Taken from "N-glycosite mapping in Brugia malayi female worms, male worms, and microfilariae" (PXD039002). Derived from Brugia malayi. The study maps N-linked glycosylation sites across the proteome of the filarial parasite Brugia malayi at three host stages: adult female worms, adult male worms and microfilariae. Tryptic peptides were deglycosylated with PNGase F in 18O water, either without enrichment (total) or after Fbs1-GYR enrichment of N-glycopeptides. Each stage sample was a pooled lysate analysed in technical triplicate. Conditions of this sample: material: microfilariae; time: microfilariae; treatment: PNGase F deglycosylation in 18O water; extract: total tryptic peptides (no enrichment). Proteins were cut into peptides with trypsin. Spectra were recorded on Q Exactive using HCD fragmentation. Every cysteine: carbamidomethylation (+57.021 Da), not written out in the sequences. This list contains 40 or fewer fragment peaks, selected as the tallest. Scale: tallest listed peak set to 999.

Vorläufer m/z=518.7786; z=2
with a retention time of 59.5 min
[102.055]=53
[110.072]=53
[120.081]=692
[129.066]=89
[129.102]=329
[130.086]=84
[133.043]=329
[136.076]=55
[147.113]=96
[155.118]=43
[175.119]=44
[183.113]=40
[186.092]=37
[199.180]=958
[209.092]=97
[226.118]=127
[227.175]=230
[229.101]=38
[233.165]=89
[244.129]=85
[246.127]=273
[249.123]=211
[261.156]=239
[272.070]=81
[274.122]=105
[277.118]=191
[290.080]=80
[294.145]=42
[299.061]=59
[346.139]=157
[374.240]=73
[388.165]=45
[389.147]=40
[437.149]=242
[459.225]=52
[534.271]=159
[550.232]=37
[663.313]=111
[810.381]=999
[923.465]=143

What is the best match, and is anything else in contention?
#1 IIFECLNK (confidence 99%)

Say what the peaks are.
102.055 = imm. E, 120.081 = imm. F, 129.102 = y1-H2O+, 130.086 = y1-NH3+, 133.043 = imm. C(cam), 147.113 = y1+, 199.180 = a2+, 227.175 = b2+, 244.129 = y2-NH3+, 246.127 = internal CL-CO, 249.123 = internal FE-CO, 261.156 = y2+, 272.070 = internal EC-H2O, 274.122 = internal CL, 277.118 = internal FE, 290.080 = internal EC, 374.240 = b3+, 388.165 = internal CLN, 437.149 = internal FEC, 534.271 = y4+, 550.232 = internal IFEC, 663.313 = b5+, 810.381 = y6+, 923.465 = y7+